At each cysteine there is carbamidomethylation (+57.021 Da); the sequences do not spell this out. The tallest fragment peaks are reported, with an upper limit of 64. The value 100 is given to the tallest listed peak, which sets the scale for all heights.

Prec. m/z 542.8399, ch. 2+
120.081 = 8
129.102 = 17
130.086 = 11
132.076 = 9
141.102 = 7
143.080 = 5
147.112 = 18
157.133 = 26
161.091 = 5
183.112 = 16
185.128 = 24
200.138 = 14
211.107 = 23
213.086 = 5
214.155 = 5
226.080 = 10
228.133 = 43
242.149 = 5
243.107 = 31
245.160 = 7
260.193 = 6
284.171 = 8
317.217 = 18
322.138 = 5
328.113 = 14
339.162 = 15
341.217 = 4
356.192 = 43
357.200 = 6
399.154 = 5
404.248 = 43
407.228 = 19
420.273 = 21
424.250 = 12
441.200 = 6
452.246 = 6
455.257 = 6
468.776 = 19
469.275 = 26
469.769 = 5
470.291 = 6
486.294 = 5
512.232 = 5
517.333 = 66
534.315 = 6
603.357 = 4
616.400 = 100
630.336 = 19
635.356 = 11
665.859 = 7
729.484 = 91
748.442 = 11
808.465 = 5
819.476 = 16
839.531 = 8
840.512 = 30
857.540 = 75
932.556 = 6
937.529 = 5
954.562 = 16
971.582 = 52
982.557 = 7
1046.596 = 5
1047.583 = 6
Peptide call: INQLVLSGLK 99%
Modifications: none; Calculated monoisotopic mass: 1083.6652 Da; Error: +0.0 ppm; Intensity explained: 70%; Backbone bonds with an ion: 9 of 9
Identified fragments: 129.102 = y1-H2O+; 130.086 = y1-NH3+; 147.112 = y1+; 200.138 = a2+; 211.107 = b2-NH3+; 214.155 = internal-QL-CO; 228.133 = b2+; 242.149 = internal-QL; 243.107 = internal-NQ; 260.193 = y2+; 317.217 = y3+; 339.162 = b3-NH3+; 341.217 = internal-QLV; 356.192 = b3+; 404.248 = y4+; 420.273 = y8-H2O++; 452.246 = b4-NH3+; 455.257 = internal-NQLV; 469.275 = b4+; 486.294 = y9++; 517.333 = y5+; 616.400 = y6+; 729.484 = y7+; 839.531 = y8-H2O+; 840.512 = y8-NH3+; 857.540 = y8+; 954.562 = y9-NH3+; 971.582 = y9+

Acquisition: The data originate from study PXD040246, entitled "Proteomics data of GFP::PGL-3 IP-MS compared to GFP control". In terms of species, the sample is from Caenorhabditis elegans. Recorded for this sample: material: embryos; treatment: heat stress (26 °C); extract: GFP-Trap immunoprecipitation. The proteins had been digested by trypsin. Mass spectrometer: Orbitrap Exploris 480. Fragmentation method: HCD.